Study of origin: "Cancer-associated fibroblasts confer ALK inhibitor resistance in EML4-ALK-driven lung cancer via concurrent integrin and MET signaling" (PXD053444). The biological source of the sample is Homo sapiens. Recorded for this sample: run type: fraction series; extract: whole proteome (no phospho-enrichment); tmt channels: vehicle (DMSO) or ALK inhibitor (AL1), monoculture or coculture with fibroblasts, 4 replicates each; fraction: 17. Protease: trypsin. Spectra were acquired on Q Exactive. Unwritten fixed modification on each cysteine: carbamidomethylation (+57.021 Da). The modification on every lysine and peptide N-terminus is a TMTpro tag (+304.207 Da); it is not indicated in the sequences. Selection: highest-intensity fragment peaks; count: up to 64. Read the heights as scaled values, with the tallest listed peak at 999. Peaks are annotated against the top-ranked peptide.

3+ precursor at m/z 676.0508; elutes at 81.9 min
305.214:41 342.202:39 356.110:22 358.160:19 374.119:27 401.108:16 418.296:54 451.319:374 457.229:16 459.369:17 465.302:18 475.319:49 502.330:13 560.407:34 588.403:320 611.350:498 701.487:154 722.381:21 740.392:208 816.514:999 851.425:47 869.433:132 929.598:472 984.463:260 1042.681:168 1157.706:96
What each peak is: y1+ 451.319, y2+ 611.350, y3+ 740.392, y4+ 869.433, y5+ 984.463, b1+ 418.296, b2+ 475.319, b3+ 588.403, b4+ 701.487, b5+ 816.514, b6+ 929.598, b7+ 1042.681, b8+ 1157.706, y3-H2O+ 722.381, y4-H2O+ 851.425, a3+ 560.407, internal ILD 342.202, internal DEE-H2O 356.110, internal LDE 358.160, internal DEE 374.119, internal DLLD 457.229, cleaved tag 305.214
Leading candidate: LGILDLLDEECK (99%)
Modifications: only the fixed ones
Elemental formula: C77[13C]14H154N16[15N]4O28S
Monoisotopic mass: 2025.1313 Da
Mass error: -0.4 ppm
Bond coverage: 11 of 11
Precursor neutral mass: 2025.131 Da